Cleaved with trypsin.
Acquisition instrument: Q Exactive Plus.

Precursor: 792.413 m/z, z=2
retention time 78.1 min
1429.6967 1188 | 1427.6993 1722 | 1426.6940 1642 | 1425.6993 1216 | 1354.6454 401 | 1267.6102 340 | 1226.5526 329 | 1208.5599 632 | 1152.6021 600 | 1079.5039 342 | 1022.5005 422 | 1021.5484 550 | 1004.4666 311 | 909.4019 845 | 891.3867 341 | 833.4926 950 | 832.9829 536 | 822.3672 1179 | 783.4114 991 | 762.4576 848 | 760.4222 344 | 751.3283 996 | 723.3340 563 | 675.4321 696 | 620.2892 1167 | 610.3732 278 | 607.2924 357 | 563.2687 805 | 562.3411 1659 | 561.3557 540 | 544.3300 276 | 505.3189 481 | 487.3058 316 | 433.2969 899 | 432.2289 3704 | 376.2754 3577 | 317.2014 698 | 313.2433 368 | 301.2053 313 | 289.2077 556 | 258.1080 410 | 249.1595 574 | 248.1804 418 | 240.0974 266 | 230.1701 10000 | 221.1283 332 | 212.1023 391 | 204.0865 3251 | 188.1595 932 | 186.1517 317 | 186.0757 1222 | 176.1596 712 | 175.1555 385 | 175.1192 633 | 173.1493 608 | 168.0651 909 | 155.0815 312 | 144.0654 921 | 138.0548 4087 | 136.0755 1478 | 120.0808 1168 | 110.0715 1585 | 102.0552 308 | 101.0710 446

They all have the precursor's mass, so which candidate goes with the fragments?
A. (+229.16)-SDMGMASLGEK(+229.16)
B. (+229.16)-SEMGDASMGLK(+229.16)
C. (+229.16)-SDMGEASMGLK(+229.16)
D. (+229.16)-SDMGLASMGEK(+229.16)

A: (+229.16)-SDMGMASLGEK(+229.16).

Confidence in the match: near certain, 99%
Peaks accounted for:
102.06,imm. E
230.17,whole tag
289.21,a1
317.20,b1
376.28,y1
432.23,b2
487.31,y2-H2O
505.32,y2
544.33,y3-H2O
562.34,y3
563.27,b3
620.29,b4
675.43,y4
723.33,a5
751.33,b5
762.46,y5
783.41,parent-H2O 2+
822.37,b6
833.49,y6
891.39,b7-H2O
909.40,b7
1004.47,b8-H2O
1021.55,y8
1079.50,b9
1152.60,y9
1208.56,b10
1267.61,y10